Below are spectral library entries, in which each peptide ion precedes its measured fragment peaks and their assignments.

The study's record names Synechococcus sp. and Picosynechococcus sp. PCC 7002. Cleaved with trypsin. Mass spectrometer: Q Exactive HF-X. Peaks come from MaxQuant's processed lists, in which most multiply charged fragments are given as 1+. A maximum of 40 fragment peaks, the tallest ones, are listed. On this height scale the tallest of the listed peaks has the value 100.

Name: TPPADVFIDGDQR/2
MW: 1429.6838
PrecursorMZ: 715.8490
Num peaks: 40
210.254 6
228.135 2
266.149 6 internal PPA
278.151 6 b(3)-H2O
284.122 14 internal PAD
286.149 4 y(2)-NH3
292.457 2
296.159 4 b(3)
299.171 2
303.176 65 y(2)
304.426 2
321.936 2
349.186 2 b(4)-H2O
355.197 5
367.193 3 b(4)
381.176 9 internal PPAD
383.193 5 internal PADV
452.245 2
475.224 30 y(4)
480.242 2 internal PPADV
530.266 2
553.300 2
563.285 3 b(6)-H2O
590.251 8 y(5)
595.287 2
616.799 3 y(11)^2
665.323 22 y(12)^2
697.369 3
703.331 9 y(6)
758.326 6
850.399 28 y(7)
855.418 2
949.471 17 y(8)
1027.469 13
1041.047 2
1064.497 15 y(9)
1135.537 16 y(10)
1215.576 3
1232.585 100 y(11)
1301.081 2
Est. probability: 99%

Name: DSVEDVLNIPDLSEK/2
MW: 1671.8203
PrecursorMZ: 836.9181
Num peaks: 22
201.123 8 internal LS
203.067 13 b(2)
229.117 7 internal VE
284.124 26 b(3)-H2O
300.256 11
302.134 7 b(3)
344.146 16 internal VED
363.188 11 y(3)
404.527 7
431.180 7 b(4)
476.268 9 y(4)
528.197 9 b(5)-H2O
546.210 11 b(5)
688.349 100 y(6)
693.458 7
780.335 8
801.439 15 y(7)
915.473 36 y(8)
1028.557 43 y(9)
1125.483 8
1242.643 9 y(11)
1266.704 8
Est. probability: 99%

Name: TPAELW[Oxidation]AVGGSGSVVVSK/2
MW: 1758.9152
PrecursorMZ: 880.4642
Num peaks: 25
226.375 14
234.144 53 y(2)
270.144 48 b(3)
298.140 38 internal PAE
319.111 17
333.212 29 y(3)
399.185 74 b(4)
411.219 21 internal PAEL
432.282 29 y(4)
470.142 18
484.273 19 a(5)
512.270 27 b(5)
684.333 17 internal PAELW[Oxidation]A
714.348 19 b(6)
785.387 20 b(7)
819.458 15 y(9)
876.474 100 y(10)
975.540 58 y(11)
1046.578 61 y(12)
1230.633 17 y(13)-H2O
1248.647 35 y(13)
1256.742 17
1295.226 16
1361.727 25 y(14)
1472.784 18 y(15)-H2O
Est. probability: 90%